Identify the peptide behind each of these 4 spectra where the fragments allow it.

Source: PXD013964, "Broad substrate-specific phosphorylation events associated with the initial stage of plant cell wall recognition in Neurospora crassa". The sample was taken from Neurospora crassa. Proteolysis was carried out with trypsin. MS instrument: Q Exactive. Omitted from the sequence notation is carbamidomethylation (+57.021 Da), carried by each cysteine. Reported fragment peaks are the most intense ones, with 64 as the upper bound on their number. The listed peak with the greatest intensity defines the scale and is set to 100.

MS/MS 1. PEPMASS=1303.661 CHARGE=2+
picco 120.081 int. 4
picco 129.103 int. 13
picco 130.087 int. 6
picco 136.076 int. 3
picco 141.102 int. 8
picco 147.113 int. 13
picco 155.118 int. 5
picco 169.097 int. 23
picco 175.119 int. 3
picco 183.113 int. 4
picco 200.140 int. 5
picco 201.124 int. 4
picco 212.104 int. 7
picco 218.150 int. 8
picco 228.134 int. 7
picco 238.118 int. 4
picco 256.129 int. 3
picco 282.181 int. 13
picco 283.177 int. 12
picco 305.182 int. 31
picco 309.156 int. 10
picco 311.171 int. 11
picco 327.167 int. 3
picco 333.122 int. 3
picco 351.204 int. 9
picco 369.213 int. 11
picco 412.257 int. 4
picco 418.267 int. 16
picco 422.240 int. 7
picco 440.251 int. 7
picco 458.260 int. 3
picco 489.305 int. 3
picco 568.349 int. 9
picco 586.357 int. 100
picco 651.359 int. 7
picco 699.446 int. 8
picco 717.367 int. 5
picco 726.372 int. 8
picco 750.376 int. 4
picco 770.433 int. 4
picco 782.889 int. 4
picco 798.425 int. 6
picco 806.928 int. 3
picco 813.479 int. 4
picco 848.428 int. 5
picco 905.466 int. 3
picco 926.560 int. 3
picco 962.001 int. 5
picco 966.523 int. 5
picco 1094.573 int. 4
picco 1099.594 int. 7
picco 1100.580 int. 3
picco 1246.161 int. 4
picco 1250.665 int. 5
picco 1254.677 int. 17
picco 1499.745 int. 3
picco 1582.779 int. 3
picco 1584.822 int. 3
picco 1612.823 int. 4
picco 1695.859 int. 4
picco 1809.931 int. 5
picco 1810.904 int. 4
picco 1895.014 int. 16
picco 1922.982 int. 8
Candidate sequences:
- AGT[+79.9663]VPSRFPAGAGVNSMLNIPALSAK (high, 95%)
Peak assignments:
picco 120.081 int. 4 Imm-F
picco 129.103 int. 13 y1-H2O
picco 130.087 int. 6 y1-NH3
picco 136.076 int. 3 unassigned
picco 141.102 int. 8 PA-CO internal
picco 147.113 int. 13 y1
picco 155.118 int. 5 unassigned
picco 169.097 int. 23 PA internal
picco 175.119 int. 3 unassigned
picco 183.113 int. 4 unassigned
picco 200.140 int. 5 y2-H2O
picco 201.124 int. 4 y2-NH3
picco 212.104 int. 7 b3-H3PO4
picco 218.150 int. 8 y2
picco 228.134 int. 7 LN internal
picco 238.118 int. 4 unassigned
picco 256.129 int. 3 unassigned
picco 282.181 int. 13 IPA internal
picco 283.177 int. 12 unassigned
picco 305.182 int. 31 y3
picco 309.156 int. 10 unassigned
picco 311.171 int. 11 b4-H3PO4
picco 327.167 int. 3 unassigned
picco 333.122 int. 3 NSM internal
picco 351.204 int. 9 unassigned
picco 369.213 int. 11 PALS internal
picco 412.257 int. 4 unassigned
picco 418.267 int. 16 y4
picco 422.240 int. 7 unassigned
picco 440.251 int. 7 PALSA internal
picco 458.260 int. 3 unassigned
picco 489.305 int. 3 y5
picco 568.349 int. 9 y6-H2O
picco 586.357 int. 100 y6
picco 651.359 int. 7 b7-H3PO4
picco 699.446 int. 8 y7
picco 717.367 int. 5 unassigned
picco 726.372 int. 8 b16-H3PO4²⁺
picco 750.376 int. 4 unassigned
picco 770.433 int. 4 unassigned
picco 782.889 int. 4 unassigned
picco 798.425 int. 6 b8-H3PO4
picco 806.928 int. 3 unassigned
picco 813.479 int. 4 y8
picco 848.428 int. 5 unassigned
picco 905.466 int. 3 b19-H3PO4²⁺
picco 926.560 int. 3 y9
picco 962.001 int. 5 b20-H3PO4²⁺
picco 966.523 int. 5 b10-H3PO4
picco 1094.573 int. 4 b12-H3PO4
picco 1099.594 int. 7 y22²⁺
picco 1100.580 int. 3 unassigned
picco 1246.161 int. 4 unassigned
picco 1250.665 int. 5 b14-H3PO4
picco 1254.677 int. 17 precursor-H3PO4²⁺
picco 1499.745 int. 3 unassigned
picco 1582.779 int. 3 b17-H3PO4
picco 1584.822 int. 3 unassigned
picco 1612.823 int. 4 unassigned
picco 1695.859 int. 4 b18-H3PO4
picco 1809.931 int. 5 unassigned
picco 1810.904 int. 4 unassigned
picco 1895.014 int. 16 unassigned
picco 1922.982 int. 8 b20-H3PO4

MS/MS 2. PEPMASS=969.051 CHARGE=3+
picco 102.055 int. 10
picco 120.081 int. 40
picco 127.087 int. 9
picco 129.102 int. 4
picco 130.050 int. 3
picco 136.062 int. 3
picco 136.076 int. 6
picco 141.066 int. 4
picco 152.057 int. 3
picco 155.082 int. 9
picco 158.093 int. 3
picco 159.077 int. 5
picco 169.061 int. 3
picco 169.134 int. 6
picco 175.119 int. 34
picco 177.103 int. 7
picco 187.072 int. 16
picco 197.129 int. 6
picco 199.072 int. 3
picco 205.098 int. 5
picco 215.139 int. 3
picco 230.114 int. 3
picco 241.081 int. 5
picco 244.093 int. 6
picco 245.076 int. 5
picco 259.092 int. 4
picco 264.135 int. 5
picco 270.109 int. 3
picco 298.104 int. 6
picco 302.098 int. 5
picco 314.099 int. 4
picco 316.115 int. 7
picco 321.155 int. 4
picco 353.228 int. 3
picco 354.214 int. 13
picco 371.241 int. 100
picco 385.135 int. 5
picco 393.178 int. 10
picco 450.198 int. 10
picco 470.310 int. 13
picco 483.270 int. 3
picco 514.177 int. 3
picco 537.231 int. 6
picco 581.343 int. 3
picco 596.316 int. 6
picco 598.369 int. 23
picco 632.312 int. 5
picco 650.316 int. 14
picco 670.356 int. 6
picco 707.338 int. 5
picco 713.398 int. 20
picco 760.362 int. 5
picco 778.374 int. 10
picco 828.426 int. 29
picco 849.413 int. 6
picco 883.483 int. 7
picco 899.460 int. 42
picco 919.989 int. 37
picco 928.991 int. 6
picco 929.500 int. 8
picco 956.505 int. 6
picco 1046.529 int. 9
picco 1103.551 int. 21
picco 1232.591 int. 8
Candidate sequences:
- GPPSES[+79.9663]LGAAS[+79.9663]EDEGEEGFADDQVPVR (low, 55%)
- GPPS[+79.9663]ESLGAAS[+79.9663]EDEGEEGFADDQVPVR (low, 45%)
Peak assignments, assuming the first:
picco 102.055 int. 10 Imm-E
picco 120.081 int. 40 Imm-F
picco 127.087 int. 9 a2
picco 129.102 int. 4 unassigned
picco 130.050 int. 3 unassigned
picco 136.062 int. 3 unassigned
picco 136.076 int. 6 unassigned
picco 141.066 int. 4 unassigned
picco 152.057 int. 3 unassigned
picco 155.082 int. 9 b2
picco 158.093 int. 3 y1-NH3
picco 159.077 int. 5 EG-CO internal
picco 169.061 int. 3 EG-H2O internal
picco 169.134 int. 6 VP-CO internal
picco 175.119 int. 34 y1
picco 177.103 int. 7 GF-CO internal
picco 187.072 int. 16 EG internal
picco 197.129 int. 6 VP internal
picco 199.072 int. 3 unassigned
picco 205.098 int. 5 GF internal
picco 215.139 int. 3 unassigned
picco 230.114 int. 3 unassigned
picco 241.081 int. 5 EE-H2O internal
picco 244.093 int. 6 DQ internal
picco 245.076 int. 5 ED internal
picco 259.092 int. 4 EE internal
picco 264.135 int. 5 unassigned
picco 270.109 int. 3 unassigned
picco 298.104 int. 6 EGE-H2O internal
picco 302.098 int. 5 DEG internal
picco 314.099 int. 4 unassigned
picco 316.115 int. 7 EGE internal
picco 321.155 int. 4 b4-H2O
picco 353.228 int. 3 y3-H2O
picco 354.214 int. 13 y3-NH3
picco 371.241 int. 100 y3
picco 385.135 int. 5 unassigned
picco 393.178 int. 10 unassigned
picco 450.198 int. 10 b5-H2O
picco 470.310 int. 13 y4
picco 483.270 int. 3 unassigned
picco 514.177 int. 3 unassigned
picco 537.231 int. 6 b6-H3PO4
picco 581.343 int. 3 y5-NH3
picco 596.316 int. 6 unassigned
picco 598.369 int. 23 y5
picco 632.312 int. 5 unassigned
picco 650.316 int. 14 b7-H3PO4
picco 670.356 int. 6 unassigned
picco 707.338 int. 5 b8-H3PO4
picco 713.398 int. 20 y6
picco 760.362 int. 5 unassigned
picco 778.374 int. 10 b9-H3PO4
picco 828.426 int. 29 y7
picco 849.413 int. 6 b10-H3PO4
picco 883.483 int. 7 unassigned
picco 899.460 int. 42 y8
picco 919.989 int. 37 unassigned
picco 928.991 int. 6 unassigned
picco 929.500 int. 8 unassigned
picco 956.505 int. 6 unassigned
picco 1046.529 int. 9 y9
picco 1103.551 int. 21 y10
picco 1232.591 int. 8 y11

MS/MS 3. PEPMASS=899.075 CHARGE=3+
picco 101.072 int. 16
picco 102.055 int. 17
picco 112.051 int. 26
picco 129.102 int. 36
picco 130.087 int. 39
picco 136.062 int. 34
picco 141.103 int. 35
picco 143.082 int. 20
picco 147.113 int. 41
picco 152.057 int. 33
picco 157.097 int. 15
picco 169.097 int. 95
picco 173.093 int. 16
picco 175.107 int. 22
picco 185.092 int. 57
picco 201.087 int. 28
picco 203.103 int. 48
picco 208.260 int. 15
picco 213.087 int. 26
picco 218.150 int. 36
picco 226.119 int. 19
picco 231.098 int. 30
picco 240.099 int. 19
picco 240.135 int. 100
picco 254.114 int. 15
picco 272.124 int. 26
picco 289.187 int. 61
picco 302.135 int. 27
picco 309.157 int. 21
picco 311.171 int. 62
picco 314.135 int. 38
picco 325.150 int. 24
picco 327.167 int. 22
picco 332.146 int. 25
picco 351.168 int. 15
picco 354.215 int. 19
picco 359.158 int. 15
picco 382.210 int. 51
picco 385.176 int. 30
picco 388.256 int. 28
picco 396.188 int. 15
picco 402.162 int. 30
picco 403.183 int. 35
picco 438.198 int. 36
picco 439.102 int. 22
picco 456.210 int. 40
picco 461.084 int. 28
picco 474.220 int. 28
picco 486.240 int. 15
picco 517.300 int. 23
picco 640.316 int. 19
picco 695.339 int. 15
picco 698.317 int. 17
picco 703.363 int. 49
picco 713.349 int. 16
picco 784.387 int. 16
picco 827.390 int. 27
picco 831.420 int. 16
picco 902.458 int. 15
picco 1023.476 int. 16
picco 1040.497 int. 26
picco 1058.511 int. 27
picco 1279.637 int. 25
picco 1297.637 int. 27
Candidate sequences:
- TTEAAPAAAASTEQPAASS[+79.9663]AQGEEVAAK (low, 55%)
- TTEAAPAAAASTEQPAAS[+79.9663]SAQGEEVAAK (low, 40%)
Peak assignments, assuming the first:
picco 101.072 int. 16 Imm-Q
picco 102.055 int. 17 Imm-E
picco 112.051 int. 26 unassigned
picco 129.102 int. 36 y1-H2O
picco 130.087 int. 39 y1-NH3
picco 136.062 int. 34 unassigned
picco 141.103 int. 35 AP-CO internal
picco 143.082 int. 20 AA internal
picco 147.113 int. 41 y1
picco 152.057 int. 33 unassigned
picco 157.097 int. 15 unassigned
picco 169.097 int. 95 AP internal
picco 173.093 int. 16 EA-CO internal
picco 175.107 int. 22 a2
picco 185.092 int. 57 b2-H2O
picco 201.087 int. 28 EA internal
picco 203.103 int. 48 b2
picco 208.260 int. 15 unassigned
picco 213.087 int. 26 TE-H2O internal
picco 218.150 int. 36 y2
picco 226.119 int. 19 QP internal
picco 231.098 int. 30 TE internal
picco 240.099 int. 19 unassigned
picco 240.135 int. 100 AAP internal
picco 254.114 int. 15 EAA-H2O internal
picco 272.124 int. 26 EAA internal
picco 289.187 int. 61 y3
picco 302.135 int. 27 TEA internal
picco 309.157 int. 21 unassigned
picco 311.171 int. 62 AAPA internal
picco 314.135 int. 38 b3-H2O
picco 325.150 int. 24 unassigned
picco 327.167 int. 22 PAAS internal
picco 332.146 int. 25 b3
picco 351.168 int. 15 unassigned
picco 354.215 int. 19 unassigned
picco 359.158 int. 15 TEQ internal
picco 382.210 int. 51 PAAAA internal
picco 385.176 int. 30 b4-H2O
picco 388.256 int. 28 y4
picco 396.188 int. 15 unassigned
picco 402.162 int. 30 unassigned
picco 403.183 int. 35 b4
picco 438.198 int. 36 unassigned
picco 439.102 int. 22 unassigned
picco 456.210 int. 40 b5-H2O
picco 461.084 int. 28 unassigned
picco 474.220 int. 28 b5
picco 486.240 int. 15 y10-H3PO4²⁺
picco 517.300 int. 23 y5
picco 640.316 int. 19 unassigned
picco 695.339 int. 15 b8-H2O
picco 698.317 int. 17 y14²⁺
picco 703.363 int. 49 y7
picco 713.349 int. 16 b8
picco 784.387 int. 16 b9
picco 827.390 int. 27 unassigned
picco 831.420 int. 16 y8
picco 902.458 int. 15 y9
picco 1023.476 int. 16 unassigned
picco 1040.497 int. 26 unassigned
picco 1058.511 int. 27 y11-H3PO4
picco 1279.637 int. 25 unassigned
picco 1297.637 int. 27 y14-H3PO4

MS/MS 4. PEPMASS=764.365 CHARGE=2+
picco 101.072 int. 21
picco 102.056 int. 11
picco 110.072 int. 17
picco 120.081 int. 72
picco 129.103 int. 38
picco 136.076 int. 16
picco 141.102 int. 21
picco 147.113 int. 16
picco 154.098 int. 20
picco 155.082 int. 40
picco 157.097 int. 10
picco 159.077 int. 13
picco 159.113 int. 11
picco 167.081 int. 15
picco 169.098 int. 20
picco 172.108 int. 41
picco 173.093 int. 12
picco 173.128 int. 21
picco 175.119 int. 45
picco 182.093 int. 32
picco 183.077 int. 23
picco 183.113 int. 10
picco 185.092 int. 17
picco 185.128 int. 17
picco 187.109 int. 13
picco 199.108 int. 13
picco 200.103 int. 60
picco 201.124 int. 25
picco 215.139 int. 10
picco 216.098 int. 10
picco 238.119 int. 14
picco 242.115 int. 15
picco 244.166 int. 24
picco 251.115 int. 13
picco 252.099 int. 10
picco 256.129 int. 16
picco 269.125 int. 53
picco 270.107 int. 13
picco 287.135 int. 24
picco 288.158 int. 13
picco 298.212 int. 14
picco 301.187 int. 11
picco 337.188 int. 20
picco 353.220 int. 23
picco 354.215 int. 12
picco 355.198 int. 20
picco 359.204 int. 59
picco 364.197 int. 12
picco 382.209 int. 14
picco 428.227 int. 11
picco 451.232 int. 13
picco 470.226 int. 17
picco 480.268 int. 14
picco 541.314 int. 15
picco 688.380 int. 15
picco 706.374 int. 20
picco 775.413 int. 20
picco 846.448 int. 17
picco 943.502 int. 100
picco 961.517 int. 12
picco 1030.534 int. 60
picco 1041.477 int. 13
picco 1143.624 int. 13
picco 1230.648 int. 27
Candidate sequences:
- QASISPASFLS[+79.9663]PSR (very high, 99%)
Peak assignments:
picco 101.072 int. 21 a1
picco 102.056 int. 11 unassigned
picco 110.072 int. 17 unassigned
picco 120.081 int. 72 Imm-F
picco 129.103 int. 38 unassigned
picco 136.076 int. 16 unassigned
picco 141.102 int. 21 PA-CO internal
picco 147.113 int. 16 unassigned
picco 154.098 int. 20 unassigned
picco 155.082 int. 40 unassigned
picco 157.097 int. 10 SP-CO internal
picco 159.077 int. 13 AS internal
picco 159.113 int. 11 unassigned
picco 167.081 int. 15 SP-H2O internal
picco 169.098 int. 20 PA internal
picco 172.108 int. 41 a2
picco 173.093 int. 12 unassigned
picco 173.128 int. 21 SI-CO internal
picco 175.119 int. 45 y1
picco 182.093 int. 32 b2-H2O
picco 183.077 int. 23 b2-NH3
picco 183.113 int. 10 SI-H2O internal
picco 185.092 int. 17 SP internal
picco 185.128 int. 17 unassigned
picco 187.109 int. 13 unassigned
picco 199.108 int. 13 unassigned
picco 200.103 int. 60 b2
picco 201.124 int. 25 SI internal
picco 215.139 int. 10 unassigned
picco 216.098 int. 10 unassigned
picco 238.119 int. 14 SPA-H2O internal
picco 242.115 int. 15 unassigned
picco 244.166 int. 24 unassigned
picco 251.115 int. 13 unassigned
picco 252.099 int. 10 unassigned
picco 256.129 int. 16 SPA internal
picco 269.125 int. 53 b3-H2O
picco 270.107 int. 13 b3-NH3
picco 287.135 int. 24 b3
picco 288.158 int. 13 SIS internal
picco 298.212 int. 14 unassigned
picco 301.187 int. 11 unassigned
picco 337.188 int. 20 unassigned
picco 353.220 int. 23 unassigned
picco 354.215 int. 12 unassigned
picco 355.198 int. 20 unassigned
picco 359.204 int. 59 y3
picco 364.197 int. 12 unassigned
picco 382.209 int. 14 b4-H2O
picco 428.227 int. 11 y4-H3PO4
picco 451.232 int. 13 unassigned
picco 470.226 int. 17 b5-NH3
picco 480.268 int. 14 unassigned
picco 541.314 int. 15 y5-H3PO4
picco 688.380 int. 15 y6-H3PO4
picco 706.374 int. 20 unassigned
picco 775.413 int. 20 y7-H3PO4
picco 846.448 int. 17 y8-H3PO4
picco 943.502 int. 100 y9-H3PO4
picco 961.517 int. 12 unassigned
picco 1030.534 int. 60 y10-H3PO4
picco 1041.477 int. 13 y9
picco 1143.624 int. 13 y11-H3PO4
picco 1230.648 int. 27 y12-H3PO4